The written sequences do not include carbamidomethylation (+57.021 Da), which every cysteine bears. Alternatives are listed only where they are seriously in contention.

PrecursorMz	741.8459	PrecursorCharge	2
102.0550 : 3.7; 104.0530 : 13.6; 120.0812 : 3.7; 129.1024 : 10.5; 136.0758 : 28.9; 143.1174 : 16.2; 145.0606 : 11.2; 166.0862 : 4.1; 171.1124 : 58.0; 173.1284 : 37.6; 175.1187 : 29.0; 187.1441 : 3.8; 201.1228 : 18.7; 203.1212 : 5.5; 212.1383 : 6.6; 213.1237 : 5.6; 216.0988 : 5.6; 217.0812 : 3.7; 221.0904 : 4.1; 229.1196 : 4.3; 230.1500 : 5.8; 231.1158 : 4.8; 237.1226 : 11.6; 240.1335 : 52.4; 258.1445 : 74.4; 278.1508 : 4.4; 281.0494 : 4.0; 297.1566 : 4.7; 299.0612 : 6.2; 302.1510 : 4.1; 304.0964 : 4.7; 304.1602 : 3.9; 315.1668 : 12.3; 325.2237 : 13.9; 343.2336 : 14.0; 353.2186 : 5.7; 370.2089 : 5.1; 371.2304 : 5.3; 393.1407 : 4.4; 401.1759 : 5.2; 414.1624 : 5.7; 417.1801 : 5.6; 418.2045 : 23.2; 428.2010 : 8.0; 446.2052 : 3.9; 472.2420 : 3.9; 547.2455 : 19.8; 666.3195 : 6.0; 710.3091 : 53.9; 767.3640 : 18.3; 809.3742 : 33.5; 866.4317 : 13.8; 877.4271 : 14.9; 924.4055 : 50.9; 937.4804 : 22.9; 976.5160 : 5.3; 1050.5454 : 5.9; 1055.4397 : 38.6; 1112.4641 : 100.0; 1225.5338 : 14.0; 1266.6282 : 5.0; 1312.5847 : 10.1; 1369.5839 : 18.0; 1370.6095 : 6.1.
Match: IGSLGMDVYENER 99%
Error: -3.2 ppm
Intensity explained: 77%
Taxon: Escherichia coli
Precursor neutral mass: 1481.677 Da
Residues the ladder does not order: none
Identified fragments:
102.0550 : 3.7 [imm E]; 104.0530 : 13.6 [imm M]; 120.0812 : 3.7 [?]; 129.1024 : 10.5 [?]; 136.0758 : 28.9 [imm Y]; 143.1174 : 16.2 [a2]; 145.0606 : 11.2 [internal-GS]; 166.0862 : 4.1 [?]; 171.1124 : 58.0 [b2]; 173.1284 : 37.6 [internal-SL-CO]; 175.1187 : 29.0 [y1]; 187.1441 : 3.8 [?]; 201.1228 : 18.7 [internal-SL]; 203.1212 : 5.5 [?]; 212.1383 : 6.6 [?]; 213.1237 : 5.6 [?]; 216.0988 : 5.6 [?]; 217.0812 : 3.7 [?]; 221.0904 : 4.1 [?]; 229.1196 : 4.3 [?]; 230.1500 : 5.8 [a3]; 231.1158 : 4.8 [?]; 237.1226 : 11.6 [?]; 240.1335 : 52.4 [b3-H2O]; 258.1445 : 74.4 [b3]; 278.1508 : 4.4 [?]; 281.0494 : 4.0 [?]; 297.1566 : 4.7 [?]; 299.0612 : 6.2 [?]; 302.1510 : 4.1 [internal-LGM]; 304.0964 : 4.7 [internal-GMD]; 304.1602 : 3.9 [y2]; 315.1668 : 12.3 [internal-GSLG]; 325.2237 : 13.9 [?]; 343.2336 : 14.0 [a4]; 353.2186 : 5.7 [b4-H2O]; 370.2089 : 5.1 [?]; 371.2304 : 5.3 [b4]; 393.1407 : 4.4 [?]; 401.1759 : 5.2 [y3-NH3]; 414.1624 : 5.7 [?]; 417.1801 : 5.6 [internal-LGMD]; 418.2045 : 23.2 [y3]; 428.2010 : 8.0 [?]; 446.2052 : 3.9 [?]; 472.2420 : 3.9 [?]; 547.2455 : 19.8 [y4]; 666.3195 : 6.0 [?]; 710.3091 : 53.9 [y5]; 767.3640 : 18.3 [?]; 809.3742 : 33.5 [y6]; 866.4317 : 13.8 [?]; 877.4271 : 14.9 [?]; 924.4055 : 50.9 [y7]; 937.4804 : 22.9 [?]; 976.5160 : 5.3 [?]; 1050.5454 : 5.9 [?]; 1055.4397 : 38.6 [y8]; 1112.4641 : 100.0 [y9]; 1225.5338 : 14.0 [y10]; 1266.6282 : 5.0 [?]; 1312.5847 : 10.1 [y11]; 1369.5839 : 18.0 [y12]; 1370.6095 : 6.1 [?].

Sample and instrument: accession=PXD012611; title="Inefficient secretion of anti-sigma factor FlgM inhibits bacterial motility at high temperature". The sample material stems from Escherichia coli. Conditions of this sample: run type: fraction series; material: cells; pool: peptides of all growth temperatures (37°C and 42°C); extract: high pH reversed-phase peptide fraction. The digest was prepared with trypsin. Analysis was carried out on Q Exactive.